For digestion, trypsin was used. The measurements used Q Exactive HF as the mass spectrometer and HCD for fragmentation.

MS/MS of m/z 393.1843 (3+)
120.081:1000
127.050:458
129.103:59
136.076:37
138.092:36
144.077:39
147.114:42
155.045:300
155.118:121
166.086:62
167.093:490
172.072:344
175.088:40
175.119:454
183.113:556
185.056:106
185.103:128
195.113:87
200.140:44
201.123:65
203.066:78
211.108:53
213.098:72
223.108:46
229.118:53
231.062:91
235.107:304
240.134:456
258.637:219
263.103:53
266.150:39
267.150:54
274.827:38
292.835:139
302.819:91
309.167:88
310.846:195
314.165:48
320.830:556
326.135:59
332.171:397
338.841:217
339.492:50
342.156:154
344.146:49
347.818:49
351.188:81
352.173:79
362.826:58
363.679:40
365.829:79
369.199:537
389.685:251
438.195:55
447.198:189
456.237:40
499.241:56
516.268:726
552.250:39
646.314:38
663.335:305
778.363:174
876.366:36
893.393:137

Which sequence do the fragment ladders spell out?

Precursor: m/z 393.1843; charge: 3+; neutral mass: 1176.531 Da.

For the y series, read from the C-terminus and start from water plus a proton (19.018):
y1 175.119: +156.101 = R
y2 369.199: +194.080 = H(+57.02)
y3 516.268: +147.069 = F
y4 663.335: +147.067 = F
y5 778.363: +115.028 = D
y6 893.393: +115.030 = D
Taking the last y ion from MH+ leaves 284.15 = a gap consistent with F + H, or Q + R

Putting the steps together: [284.15]DDFFH(+57.02)R. This is not a full sequence.

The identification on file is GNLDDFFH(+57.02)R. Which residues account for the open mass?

GNL accounts for the 284.15 gap (calc. 284.148).
Its calculated mass is 1176.531 Da, and the precursor gives 1176.531.

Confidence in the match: very likely
Peak labels:
ion	m/z
y(1) +R	175.12
y(2) +H(+57.02)	369.20
y(2)^2+	185.10
y(3) +F	516.27
y(3)^2+	258.64
y(4) +F	663.34
y(4)^2+	332.17
y(5) +D	778.36
y(5)^2+	389.69
y(6) +D	893.39
y(6)^2+	447.20
b(2) +GN	172.07
y(2)-H2O	351.19
y(2)-NH3	352.17
y(3)-NH3	499.24
y(4)-NH3	646.31
y(6)-NH3	876.37
y(6)-H2O^2+	438.20
y(8)-NH3^2+	552.25
b(2)-NH3	155.05
a(2)	144.08
int LD-CO	201.12
int DD-CO	203.07
int LD	229.12
int DD	231.06
int DF-CO	235.11
int DF	263.10
int FH(+57.02)	342.16
int LDD	344.15
F immonium	120.08